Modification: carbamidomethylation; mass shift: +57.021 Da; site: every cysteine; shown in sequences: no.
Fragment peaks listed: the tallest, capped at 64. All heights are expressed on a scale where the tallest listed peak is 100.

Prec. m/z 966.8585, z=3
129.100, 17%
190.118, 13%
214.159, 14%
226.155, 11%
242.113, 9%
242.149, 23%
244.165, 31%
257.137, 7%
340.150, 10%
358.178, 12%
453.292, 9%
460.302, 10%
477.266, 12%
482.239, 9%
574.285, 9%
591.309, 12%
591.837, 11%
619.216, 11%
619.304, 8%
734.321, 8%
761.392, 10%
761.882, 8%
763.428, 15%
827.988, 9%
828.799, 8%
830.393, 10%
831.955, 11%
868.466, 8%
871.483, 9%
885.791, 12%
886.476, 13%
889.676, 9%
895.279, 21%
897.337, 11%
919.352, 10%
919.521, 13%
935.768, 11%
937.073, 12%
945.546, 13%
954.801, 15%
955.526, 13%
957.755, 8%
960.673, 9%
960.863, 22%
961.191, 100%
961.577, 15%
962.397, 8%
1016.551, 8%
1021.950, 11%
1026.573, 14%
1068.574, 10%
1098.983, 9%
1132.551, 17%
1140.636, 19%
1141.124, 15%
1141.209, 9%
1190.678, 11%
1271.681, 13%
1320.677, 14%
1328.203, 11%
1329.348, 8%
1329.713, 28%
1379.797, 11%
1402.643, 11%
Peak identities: a2 214.159 | y2-H2O 226.155 | b2 242.149 | y2 244.165 | b3-NH3 340.150 | a5 591.309 | y11++ 591.837 | b5 619.304 | b6 734.321 | y14++ 763.428 | b7-NH3 830.393 | y15++ 831.955 | y8 868.466 | y23+++ 886.476 | precursor-H2O+++ 960.863 | precursor-NH3+++ 961.191 | y18++ 1026.573 | y20++ 1140.636 | b22++ 1271.681 | y23-NH3++ 1320.677 | b23++ 1328.203
Leading candidate: QLDYVDLYLIHFPVSVKPGEEVIPK
Reliability: 90%
Explained intensity: 44%
Precursor neutral mass: 2897.554 Da
Specificity: one end was not made by the enzyme
Residues the ladder does not order: Q1-L2, D3-V5, Y8-I10, F12-V14, S15-K17, P18-V22, P24-K25

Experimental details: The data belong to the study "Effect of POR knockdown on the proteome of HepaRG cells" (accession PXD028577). In terms of species, the sample is from Homo sapiens. Recorded for this sample: strain: HepaRG; material: differentiated HepaRG cells. Enzyme: trypsin. Acquisition was done on 6550 iFunnel Q-TOF LC/MS.